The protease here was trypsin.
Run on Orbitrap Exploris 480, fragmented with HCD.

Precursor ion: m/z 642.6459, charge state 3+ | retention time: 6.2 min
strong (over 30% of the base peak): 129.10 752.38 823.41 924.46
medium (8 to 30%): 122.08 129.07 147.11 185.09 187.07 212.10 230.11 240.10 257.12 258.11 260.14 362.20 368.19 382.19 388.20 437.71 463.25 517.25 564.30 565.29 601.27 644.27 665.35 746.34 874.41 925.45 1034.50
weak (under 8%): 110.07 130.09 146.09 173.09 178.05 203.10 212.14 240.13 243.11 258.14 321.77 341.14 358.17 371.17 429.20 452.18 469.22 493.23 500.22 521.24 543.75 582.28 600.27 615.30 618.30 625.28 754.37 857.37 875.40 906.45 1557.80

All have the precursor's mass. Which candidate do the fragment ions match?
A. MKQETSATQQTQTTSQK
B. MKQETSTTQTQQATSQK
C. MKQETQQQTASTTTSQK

Answer: C
Matched b and y ions: 8 for A, 7 for B and 15 for C.

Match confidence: 99%
Peak labels:
147.11 → y1
362.20 → y3
463.25 → y4
564.30 → y5
665.35 → y6
752.38 → y7
823.41 → y8
924.46 → y9
260.14 → b2
388.20 → b3
517.25 → b4
618.30 → b5
746.34 → b6
874.41 → b7
437.71 → b7^2
129.10 → y1-H2O
130.09 → y1-NH3
258.14 → y2-NH3
173.09 → y3-NH3^2
906.45 → y9-H2O
1034.50 → y10-H2O
582.28 → y11-NH3^2
243.11 → b2-NH3
371.17 → b3-NH3
500.22 → b4-NH3
600.27 → b5-H2O
601.27 → b5-NH3
857.37 → b7-NH3
429.20 → b7-NH3^2
493.23 → b8-NH3^2
543.75 → b9-NH3^2
185.09 → internal-TT-H2O
203.10 → internal-TT
212.10 → internal-TQ-H2O
230.11 → internal-TQ
240.10 → internal-QE-H2O
257.12 → internal-QQ
258.11 → internal-QE
358.17 → internal-TQQ